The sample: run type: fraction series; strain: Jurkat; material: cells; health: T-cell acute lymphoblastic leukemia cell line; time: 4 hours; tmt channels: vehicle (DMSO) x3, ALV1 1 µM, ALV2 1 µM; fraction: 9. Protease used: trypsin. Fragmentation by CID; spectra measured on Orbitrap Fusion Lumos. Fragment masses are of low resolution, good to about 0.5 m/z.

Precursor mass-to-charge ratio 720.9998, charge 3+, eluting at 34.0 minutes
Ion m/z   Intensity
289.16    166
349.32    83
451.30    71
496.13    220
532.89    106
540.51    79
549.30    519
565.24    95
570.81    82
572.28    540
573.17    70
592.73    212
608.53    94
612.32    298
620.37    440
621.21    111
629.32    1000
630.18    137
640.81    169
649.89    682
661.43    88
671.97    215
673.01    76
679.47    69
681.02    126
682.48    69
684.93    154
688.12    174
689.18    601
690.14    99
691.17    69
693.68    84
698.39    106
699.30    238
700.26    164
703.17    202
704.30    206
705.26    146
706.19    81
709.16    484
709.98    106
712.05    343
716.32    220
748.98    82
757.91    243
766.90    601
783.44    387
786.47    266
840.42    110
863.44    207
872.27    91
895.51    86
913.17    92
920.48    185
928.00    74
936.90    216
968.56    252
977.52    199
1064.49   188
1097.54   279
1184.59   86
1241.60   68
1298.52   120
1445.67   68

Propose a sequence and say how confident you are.
1. (tmt)-SM(ox)GVYGQESGGFSGPGENR 99%

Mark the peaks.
[(289.16, "y2"), (532.89, "y11++"), (549.30, "b8++"), (572.28, "y5"), (573.17, "y5 13C"), (592.73, "b9++"), (612.32, "y6-NH3 or b10-H2O++"), (620.37, "b4"), (621.21, "b4 13C"), (629.32, "y6"), (630.18, "y6 13C"), (640.81, "b11-H2O++"), (649.89, "b11++"), (661.43, "y13++"), (681.02, "y14-H2O++"), (698.39, "y7-H2O"), (699.30, "y7-NH3"), (716.32, "y7"), (757.91, "b13-H2O++"), (766.90, "b13++"), (783.44, "b5"), (786.47, "b14-H2O++"), (840.42, "b6"), (863.44, "y8"), (920.48, "y9"), (928.00, "b17-H2O++"), (936.90, "b17++"), (968.56, "b7"), (977.52, "y10"), (1064.49, "y11"), (1097.54, "b8"), (1184.59, "b9"), (1241.60, "b10"), (1298.52, "b11"), (1445.67, "b12")]

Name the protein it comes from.
RNA-binding protein EWS (EWSR1, Q01844), residues 274 to 292.

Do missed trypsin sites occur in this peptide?
It has none.

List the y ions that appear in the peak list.
y2, y5, y6, y7, y8, y9, y10, y11 and y13.